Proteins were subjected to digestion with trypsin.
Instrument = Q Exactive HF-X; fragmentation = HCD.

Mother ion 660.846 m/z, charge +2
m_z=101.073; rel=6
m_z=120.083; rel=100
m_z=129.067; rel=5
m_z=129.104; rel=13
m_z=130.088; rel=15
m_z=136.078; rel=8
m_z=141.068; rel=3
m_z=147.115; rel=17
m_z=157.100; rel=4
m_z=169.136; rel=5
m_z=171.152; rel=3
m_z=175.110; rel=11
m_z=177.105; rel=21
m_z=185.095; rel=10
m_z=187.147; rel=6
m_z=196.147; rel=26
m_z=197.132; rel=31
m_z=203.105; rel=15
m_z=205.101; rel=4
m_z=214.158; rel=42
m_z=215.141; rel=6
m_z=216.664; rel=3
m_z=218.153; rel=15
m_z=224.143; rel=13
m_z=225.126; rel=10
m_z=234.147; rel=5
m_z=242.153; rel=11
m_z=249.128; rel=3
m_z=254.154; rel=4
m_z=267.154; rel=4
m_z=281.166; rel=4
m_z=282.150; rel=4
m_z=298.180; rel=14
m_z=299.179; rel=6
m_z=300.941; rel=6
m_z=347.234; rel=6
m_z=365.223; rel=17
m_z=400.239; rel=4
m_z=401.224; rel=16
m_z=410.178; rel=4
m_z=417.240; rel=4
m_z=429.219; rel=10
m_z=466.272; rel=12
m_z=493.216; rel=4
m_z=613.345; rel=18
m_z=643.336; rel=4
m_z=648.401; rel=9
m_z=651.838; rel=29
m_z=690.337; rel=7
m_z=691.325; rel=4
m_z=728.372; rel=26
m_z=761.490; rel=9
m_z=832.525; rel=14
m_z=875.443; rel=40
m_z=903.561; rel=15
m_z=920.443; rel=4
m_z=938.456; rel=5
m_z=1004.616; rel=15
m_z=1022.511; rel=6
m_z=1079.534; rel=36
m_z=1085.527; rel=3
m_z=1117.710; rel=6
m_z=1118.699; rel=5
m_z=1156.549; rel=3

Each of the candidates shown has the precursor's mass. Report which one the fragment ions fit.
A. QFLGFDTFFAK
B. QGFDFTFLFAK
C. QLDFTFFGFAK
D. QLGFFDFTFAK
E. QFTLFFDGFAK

D fits best. Match counts for b and y ions: 6 for A, 3 for B, 5 for C, 10 for D and 3 for E.

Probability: 99%
Interpreted peaks:
101.07  a1
120.08  imm(F)
129.10  y1-H2O
130.09  y1-NH3
147.12  y1
177.11  internal GF-CO
205.10  internal GF
214.16  a2
218.15  y2
224.14  b2-H2O
225.13  b2-NH3
242.15  b2
249.13  internal FT
281.17  b3-H2O
282.15  b3-NH3
299.18  b3
365.22  y3
410.18  internal FFD
429.22  b4-NH3
466.27  y4
613.35  y5
651.84  precursor-H2O++
690.34  b6-H2O
691.33  b6-NH3
728.37  y6
875.44  y7
938.46  b8-H2O
1022.51  y8
1079.53  y9
1085.53  b9-H2O
Looks chimeric with: TTLTAAITTVLSK [z=2] - b2 203.11, y2 234.15, y3 347.23, b4 417.24, y6 648.40, y7 761.49, y8 832.53, y9 903.56, y10 1004.62